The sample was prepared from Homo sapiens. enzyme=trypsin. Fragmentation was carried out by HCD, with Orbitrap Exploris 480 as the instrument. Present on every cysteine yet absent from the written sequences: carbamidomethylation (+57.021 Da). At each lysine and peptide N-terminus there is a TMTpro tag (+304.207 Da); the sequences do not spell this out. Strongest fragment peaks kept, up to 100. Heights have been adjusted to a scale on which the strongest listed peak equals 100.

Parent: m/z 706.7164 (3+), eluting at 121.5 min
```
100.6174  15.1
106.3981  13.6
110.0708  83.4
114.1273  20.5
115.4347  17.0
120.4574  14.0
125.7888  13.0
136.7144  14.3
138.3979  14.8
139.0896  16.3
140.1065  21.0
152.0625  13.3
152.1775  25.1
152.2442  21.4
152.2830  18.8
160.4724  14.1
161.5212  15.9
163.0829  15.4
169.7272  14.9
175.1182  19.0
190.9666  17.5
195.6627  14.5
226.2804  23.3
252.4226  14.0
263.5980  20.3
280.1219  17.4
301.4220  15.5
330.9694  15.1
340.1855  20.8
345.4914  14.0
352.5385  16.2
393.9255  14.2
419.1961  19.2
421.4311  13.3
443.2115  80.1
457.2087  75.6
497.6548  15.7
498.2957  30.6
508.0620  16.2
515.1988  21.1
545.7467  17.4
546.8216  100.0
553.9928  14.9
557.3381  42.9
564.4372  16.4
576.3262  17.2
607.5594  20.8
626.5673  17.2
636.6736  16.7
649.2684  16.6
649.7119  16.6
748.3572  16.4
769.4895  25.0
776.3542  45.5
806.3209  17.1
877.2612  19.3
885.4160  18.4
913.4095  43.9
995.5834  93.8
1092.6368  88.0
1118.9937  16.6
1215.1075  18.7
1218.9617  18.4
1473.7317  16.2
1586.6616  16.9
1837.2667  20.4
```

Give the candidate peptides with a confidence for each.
{"DY[+79.9663]LHLPPEIVPATLR": "99%"}

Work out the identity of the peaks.
175.1182  y1
557.3381  y5
769.4895  y7
995.5834  y9
498.2957  y9(2+)
1092.6368  y10
546.8216  y10(2+)
776.3542  b3
913.4095  b4
457.2087  b4(2+)
748.3572  a3
885.4160  a4
340.1855  internal PEI
110.0708  imm. H

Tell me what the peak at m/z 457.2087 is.
The peak at m/z 457.2087 is b4(2+): the first 4 residues (DYLH), charge 2+.